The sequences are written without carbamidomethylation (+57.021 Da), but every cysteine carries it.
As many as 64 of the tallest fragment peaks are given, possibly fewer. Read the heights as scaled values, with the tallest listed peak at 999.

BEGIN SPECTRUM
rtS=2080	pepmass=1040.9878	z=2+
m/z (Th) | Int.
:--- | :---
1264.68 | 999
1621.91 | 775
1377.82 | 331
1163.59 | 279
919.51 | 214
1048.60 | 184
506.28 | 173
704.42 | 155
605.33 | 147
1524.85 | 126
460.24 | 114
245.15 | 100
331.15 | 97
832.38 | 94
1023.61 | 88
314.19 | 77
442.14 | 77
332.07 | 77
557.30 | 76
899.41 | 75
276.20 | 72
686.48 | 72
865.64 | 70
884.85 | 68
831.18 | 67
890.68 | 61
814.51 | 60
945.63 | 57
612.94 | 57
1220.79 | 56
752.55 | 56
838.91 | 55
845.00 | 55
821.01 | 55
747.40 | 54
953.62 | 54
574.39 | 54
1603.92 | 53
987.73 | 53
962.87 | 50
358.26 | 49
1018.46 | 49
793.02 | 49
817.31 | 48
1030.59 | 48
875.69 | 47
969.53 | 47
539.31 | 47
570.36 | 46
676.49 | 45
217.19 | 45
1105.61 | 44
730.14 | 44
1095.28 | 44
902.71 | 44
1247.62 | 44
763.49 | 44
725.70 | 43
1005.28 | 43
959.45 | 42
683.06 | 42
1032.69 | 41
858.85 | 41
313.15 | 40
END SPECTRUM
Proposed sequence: [+42.0106]-SSDQPFITDESQVVTETR
Reliability: 99%
Mods: acetylation on the N-terminus; Formula: C87H137N23O36; Matched intensity: 66%; Backbone bonds with an ion: 13 of 17; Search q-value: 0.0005; Order not fixed by the main ion series: S1-S2, Q12-V13, T15-E16, T17-R18
Fragment ions:
* 217.19 = b2
* 276.20 = y2
* 314.19 = b3-H2O
* 442.14 = b4-H2O
* 460.24 = b4
* 506.28 = y4
* 539.31 = b5-H2O
* 557.30 = b5
* 605.33 = y5
* 676.49 = a6
* 704.42 = y6 or b6
* 814.51 = y7-H2O
* 817.31 = b7
* 832.38 = y7
* 875.69 = y15^2
* 919.51 = y8
* 1030.59 = y9-H2O
* 1048.60 = y9
* 1163.59 = y10
* 1247.62 = y11-NH3
* 1264.68 = y11
* 1377.82 = y12
* 1524.85 = y13
* 1603.92 = y14-H2O
* 1621.91 = y14

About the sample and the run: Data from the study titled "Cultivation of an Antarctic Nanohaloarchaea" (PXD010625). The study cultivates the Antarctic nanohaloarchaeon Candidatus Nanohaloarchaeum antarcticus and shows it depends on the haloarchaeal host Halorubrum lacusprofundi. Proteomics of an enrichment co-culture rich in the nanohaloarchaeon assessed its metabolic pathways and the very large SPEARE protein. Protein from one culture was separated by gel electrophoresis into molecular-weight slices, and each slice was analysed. Sample conditions: run type: fraction series; organism: Candidatus Nanohaloarchaeum antarcticus with Halorubrum lacusprofundi (enrichment co-culture); material: cells (whole cell protein extract); extract: SDS-PAGE gel slice, in-gel trypsin digest; fraction: gel slice 175-315 kDa. Digestion enzyme: trypsin. Mass spectrometer used: Orbitrap Fusion Lumos. Fragment m/z values are accurate only to about 0.5.